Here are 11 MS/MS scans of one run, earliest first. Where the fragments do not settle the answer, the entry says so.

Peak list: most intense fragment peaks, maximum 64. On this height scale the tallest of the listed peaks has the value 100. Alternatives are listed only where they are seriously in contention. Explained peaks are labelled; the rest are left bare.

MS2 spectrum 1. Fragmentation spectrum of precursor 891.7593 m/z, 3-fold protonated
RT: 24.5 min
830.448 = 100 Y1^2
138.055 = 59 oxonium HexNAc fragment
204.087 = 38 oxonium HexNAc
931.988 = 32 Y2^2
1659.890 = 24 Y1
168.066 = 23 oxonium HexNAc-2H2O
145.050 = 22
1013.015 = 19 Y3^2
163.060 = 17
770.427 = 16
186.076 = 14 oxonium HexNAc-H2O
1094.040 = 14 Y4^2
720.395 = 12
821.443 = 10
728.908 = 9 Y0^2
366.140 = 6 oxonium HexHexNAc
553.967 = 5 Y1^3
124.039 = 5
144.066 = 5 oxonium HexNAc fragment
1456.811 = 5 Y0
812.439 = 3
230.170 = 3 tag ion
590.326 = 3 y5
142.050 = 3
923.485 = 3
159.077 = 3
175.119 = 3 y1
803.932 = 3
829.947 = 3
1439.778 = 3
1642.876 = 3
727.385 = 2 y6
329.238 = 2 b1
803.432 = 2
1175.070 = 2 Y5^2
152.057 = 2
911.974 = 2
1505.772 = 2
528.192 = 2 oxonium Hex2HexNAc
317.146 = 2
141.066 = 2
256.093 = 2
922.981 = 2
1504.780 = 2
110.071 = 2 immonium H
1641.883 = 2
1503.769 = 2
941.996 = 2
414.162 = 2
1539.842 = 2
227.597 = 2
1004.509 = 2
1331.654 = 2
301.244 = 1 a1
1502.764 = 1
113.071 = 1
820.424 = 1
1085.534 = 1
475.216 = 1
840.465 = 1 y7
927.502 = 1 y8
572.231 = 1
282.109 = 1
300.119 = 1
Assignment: [TMT6plex]-VNSSLHSQISR carrying about 1216 Da of N-glycan of unsettled composition
Est. probability: 90%

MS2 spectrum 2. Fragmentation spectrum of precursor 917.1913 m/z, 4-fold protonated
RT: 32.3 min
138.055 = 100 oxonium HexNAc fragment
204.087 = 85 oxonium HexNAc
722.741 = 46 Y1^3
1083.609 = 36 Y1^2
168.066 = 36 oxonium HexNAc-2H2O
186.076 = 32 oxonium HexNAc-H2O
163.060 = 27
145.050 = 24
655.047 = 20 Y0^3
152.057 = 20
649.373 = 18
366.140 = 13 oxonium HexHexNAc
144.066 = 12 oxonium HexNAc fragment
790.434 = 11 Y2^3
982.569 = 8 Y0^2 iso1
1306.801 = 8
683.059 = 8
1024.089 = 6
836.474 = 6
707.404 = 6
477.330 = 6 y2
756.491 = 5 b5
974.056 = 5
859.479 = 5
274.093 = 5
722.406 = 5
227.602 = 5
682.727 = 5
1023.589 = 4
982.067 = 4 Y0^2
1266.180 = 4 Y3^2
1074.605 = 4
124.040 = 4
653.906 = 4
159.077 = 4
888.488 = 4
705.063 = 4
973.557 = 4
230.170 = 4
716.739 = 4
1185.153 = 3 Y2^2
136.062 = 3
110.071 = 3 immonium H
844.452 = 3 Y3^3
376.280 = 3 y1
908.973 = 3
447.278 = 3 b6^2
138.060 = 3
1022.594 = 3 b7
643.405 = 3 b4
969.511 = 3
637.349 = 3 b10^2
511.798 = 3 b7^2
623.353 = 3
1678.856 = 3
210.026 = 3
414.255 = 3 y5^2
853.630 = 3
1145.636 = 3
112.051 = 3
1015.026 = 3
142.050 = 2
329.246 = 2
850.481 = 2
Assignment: [TMT6plex]-VSQVLHEGGHNVTK[TMT6plex] with an N-glycan of about 1703 Da, composition not settled
Est. probability: 90%

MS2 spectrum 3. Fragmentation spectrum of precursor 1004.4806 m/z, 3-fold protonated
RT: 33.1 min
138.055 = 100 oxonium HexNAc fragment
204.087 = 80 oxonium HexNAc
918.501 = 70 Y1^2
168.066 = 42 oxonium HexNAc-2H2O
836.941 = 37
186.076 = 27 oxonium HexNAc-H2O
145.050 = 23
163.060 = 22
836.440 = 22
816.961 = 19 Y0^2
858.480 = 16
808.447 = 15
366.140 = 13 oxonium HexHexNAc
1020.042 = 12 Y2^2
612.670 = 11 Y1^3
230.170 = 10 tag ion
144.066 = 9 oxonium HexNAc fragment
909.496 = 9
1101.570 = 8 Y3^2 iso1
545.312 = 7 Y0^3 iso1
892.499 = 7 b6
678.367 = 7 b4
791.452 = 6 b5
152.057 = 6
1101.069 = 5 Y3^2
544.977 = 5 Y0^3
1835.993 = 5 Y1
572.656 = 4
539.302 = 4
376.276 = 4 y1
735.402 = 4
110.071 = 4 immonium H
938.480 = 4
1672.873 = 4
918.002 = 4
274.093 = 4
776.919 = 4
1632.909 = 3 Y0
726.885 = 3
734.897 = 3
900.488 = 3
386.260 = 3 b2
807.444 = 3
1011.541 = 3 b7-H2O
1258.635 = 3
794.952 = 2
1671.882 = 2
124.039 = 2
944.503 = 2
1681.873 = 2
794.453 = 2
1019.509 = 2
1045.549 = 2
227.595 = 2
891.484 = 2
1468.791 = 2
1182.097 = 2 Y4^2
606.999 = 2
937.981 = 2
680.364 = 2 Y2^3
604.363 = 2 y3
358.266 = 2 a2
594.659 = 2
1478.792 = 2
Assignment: [TMT6plex]-GVYELTHNNK[TMT6plex] carrying about 1379 Da of N-glycan of unsettled composition
Est. probability: 90%

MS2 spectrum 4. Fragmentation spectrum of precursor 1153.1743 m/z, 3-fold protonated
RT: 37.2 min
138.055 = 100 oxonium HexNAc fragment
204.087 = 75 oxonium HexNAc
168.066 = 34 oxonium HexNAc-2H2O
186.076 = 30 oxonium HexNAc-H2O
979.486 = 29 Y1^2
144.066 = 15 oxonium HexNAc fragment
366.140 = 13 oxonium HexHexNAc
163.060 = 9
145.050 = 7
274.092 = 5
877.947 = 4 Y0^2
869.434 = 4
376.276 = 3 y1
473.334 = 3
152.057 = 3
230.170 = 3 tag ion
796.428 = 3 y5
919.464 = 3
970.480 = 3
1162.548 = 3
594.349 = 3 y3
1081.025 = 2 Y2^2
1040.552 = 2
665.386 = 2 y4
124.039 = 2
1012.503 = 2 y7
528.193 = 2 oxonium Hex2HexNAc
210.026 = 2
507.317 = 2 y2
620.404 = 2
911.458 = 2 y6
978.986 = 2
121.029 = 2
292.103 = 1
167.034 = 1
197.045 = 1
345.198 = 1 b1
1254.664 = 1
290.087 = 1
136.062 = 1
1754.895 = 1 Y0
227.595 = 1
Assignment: [TMT6plex]-DQGNVTDMASMK[TMT6plex], glycosylated (about 1703 Da of glycan, composition uncertain)
Est. probability: 90%

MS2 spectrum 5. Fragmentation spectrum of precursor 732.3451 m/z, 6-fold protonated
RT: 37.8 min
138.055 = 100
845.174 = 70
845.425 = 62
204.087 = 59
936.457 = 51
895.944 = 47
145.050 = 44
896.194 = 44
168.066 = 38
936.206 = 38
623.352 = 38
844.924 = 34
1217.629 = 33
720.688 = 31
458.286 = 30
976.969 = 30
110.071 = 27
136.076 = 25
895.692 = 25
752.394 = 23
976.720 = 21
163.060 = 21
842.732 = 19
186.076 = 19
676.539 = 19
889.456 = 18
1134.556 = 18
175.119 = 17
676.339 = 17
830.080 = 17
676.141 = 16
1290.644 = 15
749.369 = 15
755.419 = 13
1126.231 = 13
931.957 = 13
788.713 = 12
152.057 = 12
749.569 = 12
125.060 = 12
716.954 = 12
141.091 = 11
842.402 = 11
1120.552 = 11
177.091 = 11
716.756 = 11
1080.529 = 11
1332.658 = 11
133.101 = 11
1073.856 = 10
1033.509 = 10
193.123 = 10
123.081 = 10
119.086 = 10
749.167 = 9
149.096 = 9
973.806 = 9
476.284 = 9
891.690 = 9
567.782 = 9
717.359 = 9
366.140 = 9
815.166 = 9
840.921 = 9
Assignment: no confident match

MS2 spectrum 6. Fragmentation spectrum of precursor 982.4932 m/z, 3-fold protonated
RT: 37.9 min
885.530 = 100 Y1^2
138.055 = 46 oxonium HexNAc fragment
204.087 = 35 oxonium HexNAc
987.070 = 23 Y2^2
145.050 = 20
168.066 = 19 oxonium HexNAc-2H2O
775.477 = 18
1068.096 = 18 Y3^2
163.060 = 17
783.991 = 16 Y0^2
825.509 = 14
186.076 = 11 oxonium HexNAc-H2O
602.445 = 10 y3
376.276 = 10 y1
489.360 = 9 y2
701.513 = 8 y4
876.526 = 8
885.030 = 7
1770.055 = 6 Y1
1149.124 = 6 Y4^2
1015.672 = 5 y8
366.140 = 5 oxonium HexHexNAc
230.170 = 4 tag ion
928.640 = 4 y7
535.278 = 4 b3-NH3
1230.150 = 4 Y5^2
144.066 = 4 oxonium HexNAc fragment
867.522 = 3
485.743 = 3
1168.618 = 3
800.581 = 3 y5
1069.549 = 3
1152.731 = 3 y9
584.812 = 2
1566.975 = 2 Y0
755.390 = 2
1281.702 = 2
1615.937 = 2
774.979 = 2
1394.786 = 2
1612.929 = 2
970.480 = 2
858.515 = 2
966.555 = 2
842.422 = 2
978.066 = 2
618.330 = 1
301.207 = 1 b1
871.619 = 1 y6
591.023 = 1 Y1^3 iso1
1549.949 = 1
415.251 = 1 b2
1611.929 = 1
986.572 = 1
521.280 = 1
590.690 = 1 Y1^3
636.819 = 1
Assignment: [TMT6plex]-AN[Glycan:HexNAc2Hex6]HSGAVVLLK[TMT6plex]
Est. probability: 90%
Calculated mass: 2944.4416 Da
Source protein: Integrin alpha-6 (Itga6, Q61739)
Position in protein: 283-293
Order not fixed by the main ion series: none

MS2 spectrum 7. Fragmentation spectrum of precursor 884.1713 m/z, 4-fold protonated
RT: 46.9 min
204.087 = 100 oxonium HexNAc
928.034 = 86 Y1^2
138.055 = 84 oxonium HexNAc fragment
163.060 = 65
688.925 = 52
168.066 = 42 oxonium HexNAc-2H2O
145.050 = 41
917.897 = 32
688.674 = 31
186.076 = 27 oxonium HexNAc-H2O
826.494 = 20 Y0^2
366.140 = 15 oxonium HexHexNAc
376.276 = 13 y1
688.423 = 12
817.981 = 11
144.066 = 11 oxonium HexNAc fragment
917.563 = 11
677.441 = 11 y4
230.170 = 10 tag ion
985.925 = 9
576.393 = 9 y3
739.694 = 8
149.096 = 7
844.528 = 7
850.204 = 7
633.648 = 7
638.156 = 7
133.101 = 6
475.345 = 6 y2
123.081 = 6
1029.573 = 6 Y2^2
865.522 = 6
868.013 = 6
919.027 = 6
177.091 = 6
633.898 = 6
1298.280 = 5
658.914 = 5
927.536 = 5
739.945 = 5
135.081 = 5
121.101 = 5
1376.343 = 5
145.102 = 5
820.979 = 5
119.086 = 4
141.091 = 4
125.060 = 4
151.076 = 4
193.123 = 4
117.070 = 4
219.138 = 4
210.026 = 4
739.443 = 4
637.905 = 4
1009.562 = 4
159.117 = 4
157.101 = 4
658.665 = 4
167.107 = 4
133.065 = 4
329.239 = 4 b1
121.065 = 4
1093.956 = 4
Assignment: [TMT6plex]-VFGSQNLTTVK[TMT6plex], glycosylated (about 1882 Da of glycan, composition uncertain)
Est. probability: 90%

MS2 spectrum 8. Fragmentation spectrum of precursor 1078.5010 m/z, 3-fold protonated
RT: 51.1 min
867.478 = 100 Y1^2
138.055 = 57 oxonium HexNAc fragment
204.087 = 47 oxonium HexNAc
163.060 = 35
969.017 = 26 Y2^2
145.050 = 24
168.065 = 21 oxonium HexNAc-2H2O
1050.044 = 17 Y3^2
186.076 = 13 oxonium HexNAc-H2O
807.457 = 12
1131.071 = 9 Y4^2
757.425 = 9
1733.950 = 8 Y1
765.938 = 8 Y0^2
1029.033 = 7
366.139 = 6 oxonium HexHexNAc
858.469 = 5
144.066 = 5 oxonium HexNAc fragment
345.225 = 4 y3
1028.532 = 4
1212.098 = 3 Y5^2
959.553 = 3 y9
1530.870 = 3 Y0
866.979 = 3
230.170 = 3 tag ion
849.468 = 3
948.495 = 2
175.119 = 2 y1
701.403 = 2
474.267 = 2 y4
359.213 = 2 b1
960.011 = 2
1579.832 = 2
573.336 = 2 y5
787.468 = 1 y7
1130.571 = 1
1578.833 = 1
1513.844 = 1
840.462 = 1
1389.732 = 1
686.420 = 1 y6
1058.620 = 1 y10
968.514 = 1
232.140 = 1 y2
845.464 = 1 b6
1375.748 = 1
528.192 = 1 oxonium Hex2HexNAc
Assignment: [TMT6plex]-ENVTATLVELGR carrying about 1703 Da of N-glycan of unsettled composition
Est. probability: 90%

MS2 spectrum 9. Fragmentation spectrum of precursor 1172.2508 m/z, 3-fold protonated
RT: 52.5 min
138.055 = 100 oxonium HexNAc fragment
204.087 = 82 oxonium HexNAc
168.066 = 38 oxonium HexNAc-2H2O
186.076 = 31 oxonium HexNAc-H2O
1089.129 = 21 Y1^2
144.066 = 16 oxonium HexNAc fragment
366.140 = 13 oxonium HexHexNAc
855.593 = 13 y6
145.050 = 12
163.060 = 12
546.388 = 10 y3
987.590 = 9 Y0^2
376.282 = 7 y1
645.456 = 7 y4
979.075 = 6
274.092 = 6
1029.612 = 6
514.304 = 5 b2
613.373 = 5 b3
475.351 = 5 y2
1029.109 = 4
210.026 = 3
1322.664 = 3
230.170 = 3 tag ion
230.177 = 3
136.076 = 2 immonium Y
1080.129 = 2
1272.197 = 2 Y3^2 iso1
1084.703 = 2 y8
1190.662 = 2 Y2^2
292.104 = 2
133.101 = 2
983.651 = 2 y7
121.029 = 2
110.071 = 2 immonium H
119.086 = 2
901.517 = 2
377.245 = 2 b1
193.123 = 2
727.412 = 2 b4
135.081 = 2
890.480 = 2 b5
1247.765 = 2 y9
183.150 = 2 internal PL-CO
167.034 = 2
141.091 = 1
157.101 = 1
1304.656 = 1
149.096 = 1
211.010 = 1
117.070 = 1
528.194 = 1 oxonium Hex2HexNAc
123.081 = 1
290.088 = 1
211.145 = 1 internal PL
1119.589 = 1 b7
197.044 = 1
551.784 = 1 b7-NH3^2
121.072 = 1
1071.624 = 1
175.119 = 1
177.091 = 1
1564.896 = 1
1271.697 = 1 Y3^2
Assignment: [TMT6plex]-FHVNYTQPLVAVK[TMT6plex] plus an N-glycan near 1541 Da; its composition is open
Est. probability: 90%

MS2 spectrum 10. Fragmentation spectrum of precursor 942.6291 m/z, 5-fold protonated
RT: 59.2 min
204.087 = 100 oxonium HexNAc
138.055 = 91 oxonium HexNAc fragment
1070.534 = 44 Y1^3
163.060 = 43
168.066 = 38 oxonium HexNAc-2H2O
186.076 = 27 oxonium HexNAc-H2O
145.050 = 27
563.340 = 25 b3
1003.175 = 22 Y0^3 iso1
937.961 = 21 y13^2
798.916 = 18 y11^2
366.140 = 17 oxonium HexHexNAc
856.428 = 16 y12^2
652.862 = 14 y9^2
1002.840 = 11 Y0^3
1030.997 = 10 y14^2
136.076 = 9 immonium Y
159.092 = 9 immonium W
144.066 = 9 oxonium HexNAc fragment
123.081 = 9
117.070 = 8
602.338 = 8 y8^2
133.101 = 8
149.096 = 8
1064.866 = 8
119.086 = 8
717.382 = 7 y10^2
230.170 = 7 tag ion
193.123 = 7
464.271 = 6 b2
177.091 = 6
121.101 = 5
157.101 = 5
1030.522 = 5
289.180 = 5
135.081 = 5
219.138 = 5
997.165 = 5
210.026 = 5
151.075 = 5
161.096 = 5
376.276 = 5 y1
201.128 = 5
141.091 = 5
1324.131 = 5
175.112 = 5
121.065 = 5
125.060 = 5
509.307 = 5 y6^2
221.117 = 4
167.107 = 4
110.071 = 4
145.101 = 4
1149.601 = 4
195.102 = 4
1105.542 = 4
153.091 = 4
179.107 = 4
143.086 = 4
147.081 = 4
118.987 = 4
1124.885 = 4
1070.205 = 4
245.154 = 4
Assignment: [TMT6plex]-AYVPN[Glycan:HexNAc2Hex8]ATWYDYETGEELGWRK[TMT6plex]
Est. probability: 90%
Calculated mass: 4708.0779 Da
Source protein: Sucrase-isomaltase, intestinal (Mgam, A0A571BF69)
Position in protein: 753-773
Order not fixed by the main ion series: A1-Y2, P4-T7, G14-E15, E16-R20

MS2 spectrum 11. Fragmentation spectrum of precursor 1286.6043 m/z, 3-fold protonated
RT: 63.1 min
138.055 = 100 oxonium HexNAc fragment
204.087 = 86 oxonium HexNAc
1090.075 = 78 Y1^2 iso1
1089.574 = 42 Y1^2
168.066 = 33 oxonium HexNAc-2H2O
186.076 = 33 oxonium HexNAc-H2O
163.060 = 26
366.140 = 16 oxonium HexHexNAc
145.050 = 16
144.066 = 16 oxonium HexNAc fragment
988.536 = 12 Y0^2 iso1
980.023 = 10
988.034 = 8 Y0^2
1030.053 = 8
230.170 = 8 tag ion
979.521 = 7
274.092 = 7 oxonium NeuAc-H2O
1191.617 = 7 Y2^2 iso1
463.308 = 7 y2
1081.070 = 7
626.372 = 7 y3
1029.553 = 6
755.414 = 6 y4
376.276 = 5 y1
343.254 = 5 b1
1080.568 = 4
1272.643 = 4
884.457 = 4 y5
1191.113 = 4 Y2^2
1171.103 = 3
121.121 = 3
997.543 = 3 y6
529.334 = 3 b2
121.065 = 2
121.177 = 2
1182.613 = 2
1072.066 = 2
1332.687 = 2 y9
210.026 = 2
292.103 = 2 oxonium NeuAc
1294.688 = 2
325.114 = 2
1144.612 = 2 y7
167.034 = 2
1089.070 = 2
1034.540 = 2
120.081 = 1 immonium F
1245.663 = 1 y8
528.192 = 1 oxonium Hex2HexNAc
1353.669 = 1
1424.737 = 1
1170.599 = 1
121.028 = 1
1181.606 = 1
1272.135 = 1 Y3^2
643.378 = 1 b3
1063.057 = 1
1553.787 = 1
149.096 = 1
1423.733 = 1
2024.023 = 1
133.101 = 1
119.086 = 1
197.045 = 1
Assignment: [TMT6plex]-LWNSTFLEEYSK[TMT6plex] with an N-glycan of about 1882 Da, composition not settled, taking the precursor as the M+1 isotope peak
Est. probability: 90%

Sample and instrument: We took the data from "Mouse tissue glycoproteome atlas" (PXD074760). This one is from Mus musculus. This study builds a tissue-resolved N-glycoproteome and proteome atlas of adult male and female C57BL/6N mice across 19 tissues to find sex-linked glycosylation differences. For each tissue, digests from five male and five female mice plus a pooled reference were TMT11plex-labelled, then analysed as HILIC-enriched glycopeptide and unenriched peptide fractions. Recorded for this sample: strain: C57BL/6N; material: small intestine; extract: glycopeptide enriched (ZIC-HILIC); sex: 5 male and 5 female mice plus pooled reference in one TMT set. Peptides were produced with trypsin as the protease. Peptides were fragmented with HCD and the spectra were recorded on Orbitrap Exploris 240.